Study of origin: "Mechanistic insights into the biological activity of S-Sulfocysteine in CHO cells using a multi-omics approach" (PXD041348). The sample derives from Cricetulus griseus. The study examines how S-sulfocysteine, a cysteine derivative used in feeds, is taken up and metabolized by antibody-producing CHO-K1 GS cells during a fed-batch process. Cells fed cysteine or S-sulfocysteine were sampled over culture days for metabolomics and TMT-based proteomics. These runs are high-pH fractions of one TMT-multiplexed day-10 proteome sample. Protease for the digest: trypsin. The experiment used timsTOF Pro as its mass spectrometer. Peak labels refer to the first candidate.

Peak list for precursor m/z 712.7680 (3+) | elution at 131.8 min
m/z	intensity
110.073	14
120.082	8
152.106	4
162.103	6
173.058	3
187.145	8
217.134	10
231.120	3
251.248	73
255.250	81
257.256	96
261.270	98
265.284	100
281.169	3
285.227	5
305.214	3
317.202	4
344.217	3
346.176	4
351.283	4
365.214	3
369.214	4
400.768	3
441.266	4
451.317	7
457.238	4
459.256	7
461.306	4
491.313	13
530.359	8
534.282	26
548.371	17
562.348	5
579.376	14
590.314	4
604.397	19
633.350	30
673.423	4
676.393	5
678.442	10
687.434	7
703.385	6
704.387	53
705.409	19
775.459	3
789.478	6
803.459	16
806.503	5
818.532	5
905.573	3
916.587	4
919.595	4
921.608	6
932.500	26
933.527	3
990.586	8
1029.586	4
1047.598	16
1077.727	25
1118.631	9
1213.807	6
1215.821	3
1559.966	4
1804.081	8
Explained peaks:
| m/z | ion |
|---|---|
| 604.397 | b3 |
| 1047.598 | b8 |
| 579.376 | y2 |
| 491.313 | b2 |
| 678.442 | y3 |
| 1118.631 | b9 |
| 990.586 | b7 |
| 451.317 | y1 |
| 687.434 | b4-H2O |
| 789.478 | y4-NH3 |
| 562.348 | y2-NH3 |
| 806.503 | y4 |
| 818.532 | b5 |
| 1029.586 | b8-H2O |
| 305.214 | tag ion |
| 905.573 | y5 |
Leading candidate: [TMTpro]-SVITLDGGALVQVQK[TMTpro]
Probability: 90%
Modified residues: a TMTpro tag on the N-terminus and a TMTpro tag on K15; Molecular formula: C83[13C]14H168N20[15N]4O28; Monoisotopic mass: 2135.2811 Da; Error: +0.5 ppm; Explained intensity: 14%; Measured neutral mass: 2135.282 Da; Order not fixed by the main ion series: S1-V2, T4-L5, D6-G7